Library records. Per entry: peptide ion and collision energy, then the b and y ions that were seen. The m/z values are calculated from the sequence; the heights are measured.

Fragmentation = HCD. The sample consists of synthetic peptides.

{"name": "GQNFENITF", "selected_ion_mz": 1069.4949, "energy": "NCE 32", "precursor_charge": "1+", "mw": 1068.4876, "peaks": [[166.086,40,"y1"],[186.087,929,"b2"],[267.134,270,"y2"],[300.130,999,"b3"],[447.199,519,"b4"],[576.241,430,"b5"],[690.284,150,"b6"],[803.368,300,"b7"],[904.416,60,"b8"]]}

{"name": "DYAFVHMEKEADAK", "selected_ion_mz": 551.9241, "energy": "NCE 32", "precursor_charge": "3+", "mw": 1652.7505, "peaks": [[147.113,200,"y1"],[218.150,549,"y2"],[279.098,410,"b2"],[333.177,70,"y3"],[350.135,110,"b3"],[404.214,70,"y4"],[497.203,30,"b4"],[529.750,669,"y9^2"],[533.257,80,"y5"],[579.285,300,"y10^2"],[652.819,400,"y11^2"],[661.352,70,"y6"],[688.337,999,"y12^2"],[790.394,190,"y7"],[921.435,340,"y8"],[1058.494,180,"y9"]]}

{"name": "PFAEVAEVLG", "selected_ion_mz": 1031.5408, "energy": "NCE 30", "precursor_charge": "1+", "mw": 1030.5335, "peaks": [[245.128,290,"b2"],[316.166,519,"b3"],[445.208,999,"b4"],[544.277,500,"b5"],[615.314,320,"b6"],[744.356,539,"b7"],[843.425,250,"b8"]]}

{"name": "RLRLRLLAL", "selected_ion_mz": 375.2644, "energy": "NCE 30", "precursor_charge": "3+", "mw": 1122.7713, "peaks": [[132.102,999,"y1"],[203.139,285,"y2"],[213.650,143,"b3^2"],[270.192,285,"b2"],[461.327,285,"b7^2"],[496.846,428,"b8^2"]]}

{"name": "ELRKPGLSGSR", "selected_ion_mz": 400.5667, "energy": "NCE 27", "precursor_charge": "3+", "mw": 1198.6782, "peaks": [[175.119,50,"y1"],[203.606,50,"y4^2"],[260.148,10,"y5^2"],[262.151,30,"y2"],[312.695,20,"b5^2"],[319.172,230,"y3"],[337.185,160,"y7^2"],[397.748,50,"b7^2"],[399.235,30,"b3"],[401.233,899,"y8^2"],[406.204,999,"y4"],[441.264,20,"b8^2"],[479.283,140,"y9^2"],[513.291,30,"b10^2"],[519.289,150,"y5"],[527.330,140,"b4"],[535.825,70,"y10^2"],[576.310,180,"y6"],[673.363,50,"y7"],[681.404,40,"b6"]]}

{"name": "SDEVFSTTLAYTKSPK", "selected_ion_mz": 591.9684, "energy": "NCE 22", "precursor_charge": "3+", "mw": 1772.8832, "peaks": [[203.066,300,"b2"],[244.166,10,"y2"],[331.198,30,"y3"],[332.109,290,"b3"],[431.177,140,"b4"],[504.790,20,"y9^2"],[555.314,50,"y10^2"],[578.246,20,"b5"],[598.830,250,"y11^2"],[672.364,999,"y12^2"],[721.898,420,"y13^2"],[723.404,50,"y6"],[786.419,579,"y14^2"],[794.441,30,"y7"],[843.933,60,"y15^2"]]}

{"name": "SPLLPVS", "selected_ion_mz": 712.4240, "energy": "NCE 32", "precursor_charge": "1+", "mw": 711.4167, "peaks": [[185.092,120,"b2"],[205.118,30,"y2"],[298.176,999,"b3"],[302.171,470,"y3"],[411.260,270,"b4"],[415.255,70,"y4"],[607.381,30,"b6"]]}

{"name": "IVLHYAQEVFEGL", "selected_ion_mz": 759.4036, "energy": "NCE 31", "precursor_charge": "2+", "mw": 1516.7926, "peaks": [[132.102,360,"y1"],[189.123,400,"y2"],[213.160,70,"b2"],[318.166,150,"y3"],[413.235,60,"b7^2"],[463.303,200,"b4"],[465.234,180,"y4"],[477.756,390,"b8^2"],[527.290,140,"b9^2"],[564.303,20,"y5"],[600.824,10,"b10^2"],[626.366,250,"b5"],[697.403,240,"b6"],[825.462,250,"b7"],[954.504,999,"b8"],[1053.573,949,"b9"],[1200.641,240,"b10"],[1305.647,10,"y11"],[1329.684,80,"b11"],[1386.705,40,"b12"]]}

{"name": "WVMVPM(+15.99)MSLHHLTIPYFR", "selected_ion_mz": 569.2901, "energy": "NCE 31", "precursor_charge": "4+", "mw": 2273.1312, "peaks": [[175.119,60,"y1"],[286.155,260,"b2"],[291.655,380,"y4^2"],[322.187,80,"y2"],[417.195,150,"b3"],[485.251,160,"y3"],[516.264,80,"b4"],[523.793,50,"y8^2"],[582.303,999,"y4"],[586.965,320,"y14^3"],[592.322,60,"y9^2"],[613.317,20,"b5"],[619.988,20,"y15^3"],[648.864,20,"y10^2"],[692.380,80,"y11^2"],[695.388,70,"y5"],[757.900,70,"y12^2"],[760.352,20,"b6"],[796.435,180,"y6"],[831.418,50,"y13^2"],[879.945,250,"y14^2"],[909.519,100,"y7"],[929.479,20,"y15^2"],[1046.578,70,"y8"],[1183.637,20,"y9"]]}